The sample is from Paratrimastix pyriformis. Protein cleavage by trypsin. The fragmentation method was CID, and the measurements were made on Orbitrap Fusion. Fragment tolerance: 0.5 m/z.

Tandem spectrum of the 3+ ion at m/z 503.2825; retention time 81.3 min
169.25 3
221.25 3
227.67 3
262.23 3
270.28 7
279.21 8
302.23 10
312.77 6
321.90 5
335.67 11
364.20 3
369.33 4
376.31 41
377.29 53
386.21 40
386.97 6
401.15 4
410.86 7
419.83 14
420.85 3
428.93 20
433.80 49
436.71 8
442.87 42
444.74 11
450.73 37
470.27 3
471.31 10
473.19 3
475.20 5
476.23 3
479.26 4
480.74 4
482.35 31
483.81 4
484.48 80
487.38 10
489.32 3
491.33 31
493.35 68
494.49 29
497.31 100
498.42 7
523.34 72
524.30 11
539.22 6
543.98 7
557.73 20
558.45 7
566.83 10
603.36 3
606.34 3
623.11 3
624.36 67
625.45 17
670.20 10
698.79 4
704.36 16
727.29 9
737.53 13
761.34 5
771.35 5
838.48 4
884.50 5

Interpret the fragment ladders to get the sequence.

Given a precursor m/z of 503.2825 and a charge of 3+, the neutral mass equals 1506.826 Da.

Reading the y ions from the C-terminus, with water plus a proton (19.018) as the start:
y1 376.31: +357.29 = K(+229.16)
y2 523.34: +147.03 = F
y3 624.36: +101.02 = T
y4 737.53: +113.17 = L/I
y5 838.48: +100.95 = T
From the last y ion up to MH+: 669.35 = an unread stretch

b-ion series, N-terminus onward, starting at 1.007 (a proton):
b2 482.35: +481.34 = a gap that fits D + H, after taking off the terminal +229.16 (order open)
b3 539.22: +56.87 = G
b4 670.20: +130.98 = M
b5 771.35: +101.15 = T
b6 884.50: +113.15 = L/I
Final b -> MH+ less water: 605.32 = an unread stretch

Result: [481.34 Da]GMTLTFK[TMT6plex], incomplete where a mass is shown. L = Leu or Ile.

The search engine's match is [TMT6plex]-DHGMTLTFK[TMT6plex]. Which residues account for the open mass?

- [TMT6plex]-DH: calculated 481.249, observed 481.34
Whole peptide: calculated 1506.827 Da, measured 1506.826.

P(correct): 0.99
Assigned peaks:
- y1, 376.31
- y2, 523.34
- y2^2, 262.23
- y3, 624.36
- y3^2, 312.77
- y4, 737.53
- y4^2, 369.33
- y5, 838.48
- y5^2, 419.83
- b2, 482.35
- b3, 539.22
- b3^2, 270.28
- b4, 670.20
- b4^2, 335.67
- b5, 771.35
- b5^2, 386.21
- b6, 884.50
- b6^2, 442.87
- b7^2, 493.35
- b8^2, 566.83
- b5-18^2, 377.29
- b6-18^2, 433.80
- b7-18^2, 484.48
- b8-18^2, 557.73
- precursor-18^3, 497.31
- y2 isotope, 524.30
- y3 isotope, 625.45